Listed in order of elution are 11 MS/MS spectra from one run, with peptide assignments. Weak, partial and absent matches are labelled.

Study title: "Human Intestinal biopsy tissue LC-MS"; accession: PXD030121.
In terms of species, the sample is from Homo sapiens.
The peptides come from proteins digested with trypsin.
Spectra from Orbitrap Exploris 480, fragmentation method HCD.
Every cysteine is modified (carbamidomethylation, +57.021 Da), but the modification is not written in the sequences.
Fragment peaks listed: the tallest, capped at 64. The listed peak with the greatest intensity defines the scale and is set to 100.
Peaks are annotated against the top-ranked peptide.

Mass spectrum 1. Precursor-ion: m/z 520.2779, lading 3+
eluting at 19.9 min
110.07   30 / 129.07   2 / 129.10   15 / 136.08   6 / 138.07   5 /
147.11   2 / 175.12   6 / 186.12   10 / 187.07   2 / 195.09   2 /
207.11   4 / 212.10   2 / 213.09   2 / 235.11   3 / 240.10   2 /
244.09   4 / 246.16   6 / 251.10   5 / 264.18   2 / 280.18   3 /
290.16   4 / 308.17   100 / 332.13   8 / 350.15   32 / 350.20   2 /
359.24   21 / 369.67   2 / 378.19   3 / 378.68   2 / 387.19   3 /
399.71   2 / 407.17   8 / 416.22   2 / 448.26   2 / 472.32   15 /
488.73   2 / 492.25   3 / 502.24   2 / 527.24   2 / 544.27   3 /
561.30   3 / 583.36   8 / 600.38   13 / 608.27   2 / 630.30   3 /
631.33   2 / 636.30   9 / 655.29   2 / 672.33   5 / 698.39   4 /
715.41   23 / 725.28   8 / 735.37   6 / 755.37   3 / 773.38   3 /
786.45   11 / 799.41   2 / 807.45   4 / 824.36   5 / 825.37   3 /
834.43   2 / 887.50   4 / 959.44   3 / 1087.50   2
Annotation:
y1: 175.12
b2: 186.12
y2: 246.16
y3: 359.24
b7-H2O++: 378.19
b7-NH3++: 378.68
b7++: 387.19
b4: 416.22
y4: 472.32
b5-NH3: 527.24
b5: 544.27
y5-NH3: 583.36
y5: 600.38
b6: 672.33
y6-NH3: 698.39
y6: 715.41
b7-H2O: 755.37
b7: 773.38
y7: 786.45
y8: 887.50
b9: 959.44
b10: 1087.50
Rank 1: GKTEQQTADQLLAR, confident
Bond coverage: 11 of 13; Species: Homo sapiens

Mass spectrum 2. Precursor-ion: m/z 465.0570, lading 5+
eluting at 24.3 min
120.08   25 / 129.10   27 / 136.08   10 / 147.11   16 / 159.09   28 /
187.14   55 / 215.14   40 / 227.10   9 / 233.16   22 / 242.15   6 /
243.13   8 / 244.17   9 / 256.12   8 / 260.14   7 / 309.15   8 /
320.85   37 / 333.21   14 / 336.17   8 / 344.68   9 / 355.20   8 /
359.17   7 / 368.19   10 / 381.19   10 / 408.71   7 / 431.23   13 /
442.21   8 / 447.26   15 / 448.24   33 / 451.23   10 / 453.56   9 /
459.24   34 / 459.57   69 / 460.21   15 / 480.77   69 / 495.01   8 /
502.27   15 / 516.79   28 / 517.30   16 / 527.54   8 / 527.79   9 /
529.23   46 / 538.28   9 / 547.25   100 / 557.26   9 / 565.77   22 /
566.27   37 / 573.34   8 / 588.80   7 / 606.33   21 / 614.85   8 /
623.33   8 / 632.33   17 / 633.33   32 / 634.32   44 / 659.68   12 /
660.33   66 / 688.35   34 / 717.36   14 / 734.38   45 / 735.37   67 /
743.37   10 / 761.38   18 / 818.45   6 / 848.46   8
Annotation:
y1-H2O: 129.10
y1: 147.11
a2: 187.14
b2: 215.14
y2: 244.17
y8+++: 320.85
y3-NH3: 355.20
y8++: 480.77
b9++: 516.79
y9++: 538.28
b10++: 573.34
y10++: 588.80
y5: 606.33
b11-H2O++: 614.85
Rank 1: TLLQKPHVDITDPEKPHQPK, probable
Bond coverage: 8 of 19; Species: Homo sapiens
Likely interfering peptide: RSDTSLTWNSVK/3 at m/z 465.24, with y3 333.21, b3 359.17, y4 447.26, b4 460.21, b5 547.25, y5 633.33, b6 660.33, y6 734.38, b7 761.38

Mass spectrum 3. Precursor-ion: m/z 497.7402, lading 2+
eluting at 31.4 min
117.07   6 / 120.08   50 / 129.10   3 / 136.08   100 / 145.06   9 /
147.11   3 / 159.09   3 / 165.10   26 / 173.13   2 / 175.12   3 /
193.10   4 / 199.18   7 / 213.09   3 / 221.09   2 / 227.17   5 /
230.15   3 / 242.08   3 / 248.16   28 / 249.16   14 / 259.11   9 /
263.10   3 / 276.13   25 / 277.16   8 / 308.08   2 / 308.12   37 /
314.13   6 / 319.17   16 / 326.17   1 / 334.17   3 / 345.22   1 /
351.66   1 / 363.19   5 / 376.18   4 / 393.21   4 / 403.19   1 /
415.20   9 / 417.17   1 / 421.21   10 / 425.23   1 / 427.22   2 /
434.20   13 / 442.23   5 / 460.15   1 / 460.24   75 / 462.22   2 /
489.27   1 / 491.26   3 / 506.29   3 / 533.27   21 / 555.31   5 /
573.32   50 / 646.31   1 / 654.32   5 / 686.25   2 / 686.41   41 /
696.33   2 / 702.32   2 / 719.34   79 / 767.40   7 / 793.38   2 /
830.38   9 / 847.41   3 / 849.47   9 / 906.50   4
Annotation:
F immonium: 120.08
W immonium: 159.09
y1: 175.12
b2-NH3: 259.11
b2: 276.13
y3: 319.17
y6-NH3++: 351.66
y7-H2O++: 415.20
y4-NH3: 417.17
y4: 434.20
y5: 533.27
y6-NH3: 702.32
y6: 719.34
y7-NH3: 830.38
y7: 847.41
Rank 1: FQWVDGSR, confident
Bond coverage: 6 of 7; Species: Homo sapiens
Likely interfering peptide: SGYLLPDTK/2 at m/z 497.27, with b2 145.06, y1 147.11, y2 248.16, b3 308.12, y3 363.19, b4 421.21, y4 460.24, y5 573.32, y6 686.41, y7 849.47

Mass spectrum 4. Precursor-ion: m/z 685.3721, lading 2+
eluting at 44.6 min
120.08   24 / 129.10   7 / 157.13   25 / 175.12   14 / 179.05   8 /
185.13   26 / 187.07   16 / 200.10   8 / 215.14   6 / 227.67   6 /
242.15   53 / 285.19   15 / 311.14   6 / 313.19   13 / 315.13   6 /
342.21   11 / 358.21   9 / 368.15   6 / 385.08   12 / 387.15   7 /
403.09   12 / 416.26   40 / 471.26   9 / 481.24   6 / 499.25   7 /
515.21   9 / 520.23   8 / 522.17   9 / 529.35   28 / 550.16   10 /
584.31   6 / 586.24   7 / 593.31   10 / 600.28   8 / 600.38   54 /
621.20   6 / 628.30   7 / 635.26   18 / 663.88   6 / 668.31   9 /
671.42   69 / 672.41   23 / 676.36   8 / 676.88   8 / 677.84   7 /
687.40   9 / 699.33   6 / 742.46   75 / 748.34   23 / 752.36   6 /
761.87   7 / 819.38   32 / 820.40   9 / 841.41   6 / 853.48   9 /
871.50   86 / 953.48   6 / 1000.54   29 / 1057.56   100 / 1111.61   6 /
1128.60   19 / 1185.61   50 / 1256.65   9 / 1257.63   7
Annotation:
a2: 157.13
y1: 175.12
b2: 185.13
GE internal: 187.07
AGA internal: 200.10
b3: 242.15
a4: 285.19
b4: 313.19
GAGE internal: 315.13
y3-NH3: 342.21
AGEE internal: 387.15
y4: 416.26
a6: 471.26
b6-H2O: 481.24
b6: 499.25
y5: 529.35
y13-H2O++: 584.31
y13++: 593.31
y6: 600.38
b7: 628.30
y7: 671.42
prec-H2O++: 676.36
b8: 699.33
y8: 742.46
b9-H2O: 752.36
b10: 841.41
y9-H2O: 853.48
y9: 871.50
y10: 1000.54
y11: 1057.56
y12: 1128.60
y13: 1185.61
y14: 1256.65
Rank 1: LAGAGEEAAAIGALR, confident
Bond coverage: 12 of 14; Species: Homo sapiens

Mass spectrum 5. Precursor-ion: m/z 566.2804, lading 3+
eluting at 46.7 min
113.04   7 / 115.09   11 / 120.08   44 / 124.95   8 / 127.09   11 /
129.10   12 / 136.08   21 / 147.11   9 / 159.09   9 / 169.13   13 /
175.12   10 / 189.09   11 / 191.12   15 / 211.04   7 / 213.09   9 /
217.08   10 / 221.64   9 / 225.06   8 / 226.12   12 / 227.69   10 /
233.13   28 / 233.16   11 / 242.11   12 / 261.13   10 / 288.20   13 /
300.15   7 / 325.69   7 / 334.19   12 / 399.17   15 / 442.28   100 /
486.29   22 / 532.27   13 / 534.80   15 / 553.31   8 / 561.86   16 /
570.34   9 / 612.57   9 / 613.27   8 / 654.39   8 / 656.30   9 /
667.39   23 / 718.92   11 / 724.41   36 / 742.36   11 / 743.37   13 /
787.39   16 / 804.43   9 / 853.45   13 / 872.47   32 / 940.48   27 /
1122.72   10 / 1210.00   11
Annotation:
W immonium: 159.09
y1: 175.12
y4++: 221.64
b3-H2O: 242.11
y2: 288.20
y6-NH3++: 325.69
y6++: 334.19
PDW internal: 399.17
y4: 442.28
y5-NH3: 553.31
y5: 570.34
y6: 667.39
y7: 724.41
y8: 853.45
y9: 940.48
Rank 1: ASTPDWVSEGPQPGLR, confident
Bond coverage: 8 of 15; Species: Homo sapiens

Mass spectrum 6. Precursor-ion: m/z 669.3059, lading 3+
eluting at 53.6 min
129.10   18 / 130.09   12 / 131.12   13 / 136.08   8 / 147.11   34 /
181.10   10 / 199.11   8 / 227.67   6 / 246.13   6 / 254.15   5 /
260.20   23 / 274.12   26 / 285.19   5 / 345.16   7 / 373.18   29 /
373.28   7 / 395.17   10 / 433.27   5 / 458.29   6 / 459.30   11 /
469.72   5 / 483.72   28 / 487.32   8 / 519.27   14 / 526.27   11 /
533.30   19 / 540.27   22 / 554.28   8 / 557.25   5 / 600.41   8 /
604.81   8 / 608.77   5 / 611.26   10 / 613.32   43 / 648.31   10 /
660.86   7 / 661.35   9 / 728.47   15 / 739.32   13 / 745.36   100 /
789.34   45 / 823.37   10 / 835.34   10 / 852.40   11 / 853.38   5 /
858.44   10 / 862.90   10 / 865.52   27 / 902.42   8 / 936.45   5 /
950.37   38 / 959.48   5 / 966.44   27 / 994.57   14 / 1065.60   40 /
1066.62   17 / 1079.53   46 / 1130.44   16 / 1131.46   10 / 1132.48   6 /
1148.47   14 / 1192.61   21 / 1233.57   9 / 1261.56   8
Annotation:
Y immonium: 136.08
y6++: 373.18
y4: 519.27
b5: 557.25
y5: 648.31
y6: 745.36
b7: 835.34
y7: 858.44
b8: 950.37
y8: 959.48
b10-H2O: 1130.44
b10: 1148.47
b11: 1261.56
Rank 1: DRGPMYDDPTLPEGWTR, confident
Bond coverage: 8 of 16; Species: Homo sapiens

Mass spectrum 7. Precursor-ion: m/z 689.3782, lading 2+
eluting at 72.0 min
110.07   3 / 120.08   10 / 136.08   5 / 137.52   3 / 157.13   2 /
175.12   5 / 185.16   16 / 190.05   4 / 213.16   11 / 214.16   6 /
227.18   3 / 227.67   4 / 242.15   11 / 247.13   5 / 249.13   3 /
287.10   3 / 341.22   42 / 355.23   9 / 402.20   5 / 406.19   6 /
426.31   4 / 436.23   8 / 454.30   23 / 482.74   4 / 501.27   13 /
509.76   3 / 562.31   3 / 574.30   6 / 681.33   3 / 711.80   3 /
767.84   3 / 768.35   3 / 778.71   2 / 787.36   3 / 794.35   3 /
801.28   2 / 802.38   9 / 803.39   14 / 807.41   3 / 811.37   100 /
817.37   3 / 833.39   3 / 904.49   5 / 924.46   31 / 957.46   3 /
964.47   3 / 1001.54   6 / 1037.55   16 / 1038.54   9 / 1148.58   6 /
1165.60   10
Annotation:
F immonium: 120.08
Y immonium: 136.08
y1: 175.12
a2: 185.16
b2: 213.16
IQ-CO internal: 214.16
II internal: 227.18
IQ internal: 242.15
b3: 341.22
IQI internal: 355.23
y6++: 406.19
a4: 426.31
y3: 436.23
b4: 454.30
y9-H2O++: 574.30
y6-NH3: 794.35
y6: 811.37
y7: 924.46
y8: 1037.55
y9-NH3: 1148.58
y9: 1165.60
Rank 1: VIQIIPYDFNR, confident
Bond coverage: 6 of 10; Species: Homo sapiens

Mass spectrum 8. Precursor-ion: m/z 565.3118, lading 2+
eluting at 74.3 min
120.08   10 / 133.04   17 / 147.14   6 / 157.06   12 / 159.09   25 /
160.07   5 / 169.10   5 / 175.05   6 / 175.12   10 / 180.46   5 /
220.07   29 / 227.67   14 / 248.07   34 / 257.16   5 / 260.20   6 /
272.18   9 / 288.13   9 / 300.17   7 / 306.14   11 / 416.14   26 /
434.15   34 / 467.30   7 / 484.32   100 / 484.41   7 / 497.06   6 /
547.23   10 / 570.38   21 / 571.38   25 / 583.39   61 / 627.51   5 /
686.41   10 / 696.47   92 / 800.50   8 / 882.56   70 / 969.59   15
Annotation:
a1: 133.04
W immonium: 159.09
y1: 175.12
a2: 220.07
b2: 248.07
y2-NH3: 257.16
b3-H2O: 416.14
b3: 434.15
y4-NH3: 467.30
y4: 484.32
b4: 547.23
y5: 583.39
y6: 696.47
y7: 882.56
y8: 969.59
Rank 1: CSWLVPLVR, confident
Bond coverage: 6 of 8; Species: Homo sapiens

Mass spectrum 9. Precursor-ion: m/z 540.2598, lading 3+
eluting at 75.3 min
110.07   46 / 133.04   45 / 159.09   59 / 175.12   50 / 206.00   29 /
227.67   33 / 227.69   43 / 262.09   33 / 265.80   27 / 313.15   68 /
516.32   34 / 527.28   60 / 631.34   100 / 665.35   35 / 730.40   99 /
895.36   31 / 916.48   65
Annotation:
H immonium: 110.07
a1: 133.04
W immonium: 159.09
y1: 175.12
a2: 262.09
y4: 516.32
y8++: 527.28
y5: 631.34
y10++: 665.35
y6: 730.40
y7: 916.48
Rank 1: CELYHWVDLLDR, confident
Bond coverage: 7 of 11; Species: Homo sapiens

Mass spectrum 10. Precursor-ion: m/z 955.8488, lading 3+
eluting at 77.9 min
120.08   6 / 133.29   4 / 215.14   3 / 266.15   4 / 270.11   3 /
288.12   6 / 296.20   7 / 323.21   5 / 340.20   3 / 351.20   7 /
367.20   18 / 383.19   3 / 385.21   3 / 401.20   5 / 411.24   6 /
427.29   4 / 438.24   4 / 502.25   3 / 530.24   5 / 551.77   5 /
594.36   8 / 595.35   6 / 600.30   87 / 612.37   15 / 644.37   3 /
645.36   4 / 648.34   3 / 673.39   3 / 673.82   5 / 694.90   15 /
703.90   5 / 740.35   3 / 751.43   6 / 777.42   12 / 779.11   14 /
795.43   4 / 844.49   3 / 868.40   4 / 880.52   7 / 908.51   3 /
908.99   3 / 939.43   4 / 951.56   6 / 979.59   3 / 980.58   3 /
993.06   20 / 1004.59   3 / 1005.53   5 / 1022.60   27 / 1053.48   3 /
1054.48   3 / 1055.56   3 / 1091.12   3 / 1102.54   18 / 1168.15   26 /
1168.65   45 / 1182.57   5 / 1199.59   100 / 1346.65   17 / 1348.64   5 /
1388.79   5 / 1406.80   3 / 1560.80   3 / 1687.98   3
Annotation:
F immonium: 120.08
TL internal: 215.14
GQPK internal: 411.24
y10++: 551.77
y11++: 600.30
b13-H2O++: 644.37
y12++: 673.82
b14-H2O++: 694.90
b14++: 703.90
b15-H2O++: 751.43
y10: 1102.54
y11-NH3: 1182.57
y11: 1199.59
y12: 1346.65
b14-H2O: 1388.79
b14: 1406.80
y14: 1560.80
Rank 1: VTVLGQPKANPTVTLFPPSSEELQANK, possible

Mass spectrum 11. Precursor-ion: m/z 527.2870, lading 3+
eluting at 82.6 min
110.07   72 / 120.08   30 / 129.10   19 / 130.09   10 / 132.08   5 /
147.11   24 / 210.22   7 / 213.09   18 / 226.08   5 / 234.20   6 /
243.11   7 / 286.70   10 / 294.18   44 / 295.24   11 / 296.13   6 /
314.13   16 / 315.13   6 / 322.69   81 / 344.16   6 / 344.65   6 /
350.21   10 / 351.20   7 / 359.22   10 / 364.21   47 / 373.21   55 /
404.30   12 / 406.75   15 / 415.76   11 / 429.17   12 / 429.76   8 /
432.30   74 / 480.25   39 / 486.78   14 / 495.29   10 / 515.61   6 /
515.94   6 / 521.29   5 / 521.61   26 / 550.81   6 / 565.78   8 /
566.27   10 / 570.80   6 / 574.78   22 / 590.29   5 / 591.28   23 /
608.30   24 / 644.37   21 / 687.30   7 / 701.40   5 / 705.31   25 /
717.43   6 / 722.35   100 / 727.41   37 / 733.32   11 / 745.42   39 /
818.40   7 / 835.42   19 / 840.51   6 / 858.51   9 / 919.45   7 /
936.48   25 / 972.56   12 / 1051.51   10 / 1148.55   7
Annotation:
y1-H2O: 129.10
y1-NH3: 130.09
y1: 147.11
prec-H2O+++: 521.29
prec-NH3+++: 521.61
y5-H2O: 590.29
y5-NH3: 591.28
y5: 608.30
b7: 644.37
y6-NH3: 705.31
y6: 722.35
b8-H2O: 727.41
y7-NH3: 818.40
y7: 835.42
b9: 858.51
y8-NH3: 919.45
y8: 936.48
Rank 1: SSTVGLVTLNDM[Oxidation]KAK, probable
Bond coverage: 5 of 14; Species: Homo sapiens